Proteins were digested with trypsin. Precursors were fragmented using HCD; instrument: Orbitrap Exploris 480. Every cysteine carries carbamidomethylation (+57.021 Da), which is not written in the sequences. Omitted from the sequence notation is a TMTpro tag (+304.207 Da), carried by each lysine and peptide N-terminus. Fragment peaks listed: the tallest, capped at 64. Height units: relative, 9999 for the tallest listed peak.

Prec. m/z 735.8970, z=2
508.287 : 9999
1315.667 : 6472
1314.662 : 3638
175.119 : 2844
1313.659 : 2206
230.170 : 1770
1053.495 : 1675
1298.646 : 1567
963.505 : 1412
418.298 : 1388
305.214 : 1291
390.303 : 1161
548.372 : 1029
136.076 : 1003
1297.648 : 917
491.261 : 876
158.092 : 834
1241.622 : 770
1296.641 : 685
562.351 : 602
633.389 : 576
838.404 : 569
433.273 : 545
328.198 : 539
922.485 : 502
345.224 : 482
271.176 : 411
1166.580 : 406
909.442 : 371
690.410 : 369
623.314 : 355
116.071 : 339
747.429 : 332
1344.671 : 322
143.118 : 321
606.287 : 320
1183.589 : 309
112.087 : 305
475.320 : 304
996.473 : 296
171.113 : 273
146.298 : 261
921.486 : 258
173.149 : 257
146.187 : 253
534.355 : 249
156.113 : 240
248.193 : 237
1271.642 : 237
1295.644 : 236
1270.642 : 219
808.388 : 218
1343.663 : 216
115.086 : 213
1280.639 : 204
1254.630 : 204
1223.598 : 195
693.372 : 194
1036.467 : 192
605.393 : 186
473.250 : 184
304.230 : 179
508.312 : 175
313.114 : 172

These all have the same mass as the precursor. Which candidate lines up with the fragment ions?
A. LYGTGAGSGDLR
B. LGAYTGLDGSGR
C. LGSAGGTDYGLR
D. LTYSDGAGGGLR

Answer: C, LGSAGGTDYGLR. Matched b and y ion counts: 4 for A, 5 for B, 16 for C and 5 for D.

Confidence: 99%
Identified fragments: y(4) (508.287); y(1) (175.119); y(11) (1053.495); b(8) (963.505); b(1) (418.298); whole tag (305.214); a(1) (390.303); imm. Y (136.076); y(4)-NH3 (491.261); y(1)-NH3 (158.092); b(3) (562.351); b(4) (633.389); y(8) (838.404); y(3)-NH3 (328.198); y(3) (345.224); y(2)-NH3 (271.176); y(9) (909.442); b(5) (690.410); y(5) (623.314); b(6) (747.429); GL-CO internal (143.118); y(5)-NH3 (606.287); b(10) (1183.589); imm. R-NH3 (112.087); b(2) (475.320); y(10) (996.473); GL internal (171.113); a(3) (534.355); y(11)-NH3 (1036.467); a(4) (605.393)